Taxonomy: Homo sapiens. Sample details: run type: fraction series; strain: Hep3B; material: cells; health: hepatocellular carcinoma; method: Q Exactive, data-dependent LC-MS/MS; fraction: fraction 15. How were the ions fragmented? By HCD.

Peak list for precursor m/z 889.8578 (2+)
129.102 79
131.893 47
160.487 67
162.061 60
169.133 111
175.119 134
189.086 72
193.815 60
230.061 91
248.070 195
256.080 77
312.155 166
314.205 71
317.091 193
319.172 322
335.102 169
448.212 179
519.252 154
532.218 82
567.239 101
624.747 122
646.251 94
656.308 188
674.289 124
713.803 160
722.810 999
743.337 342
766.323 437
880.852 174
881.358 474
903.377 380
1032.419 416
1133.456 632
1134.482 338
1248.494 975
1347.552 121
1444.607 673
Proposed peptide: C(+57.02)SSPVDTEC(+57.02)SHAEGSR - 99%
Mods: carbamidomethylation on C1 and carbamidomethylation on C9 | Molecular formula: C67H107N23O30S2 | Monoisotopic mass: 1777.6996 Da | Precursor mass error: +0.8 ppm | Cleavages seen: 13 of 15 | Species: Homo sapiens
Ion assignments:
y1	175.12
b2-H2O	230.06
b2	248.07
int PVD	312.16
b3-H2O	317.09
y3	319.17
b3	335.10
y4	448.21
y5	519.25
y10++	567.24
y11++	624.75
b6	646.25
y6	656.31
y12++	674.29
y13-H2O++	713.80
y13++	722.81
y7	743.34
y14++	766.32
prec-H2O++	880.85
prec-NH3++	881.36
y8	903.38
y9	1032.42
y10	1133.46
y11	1248.49
y12	1347.55
y13	1444.61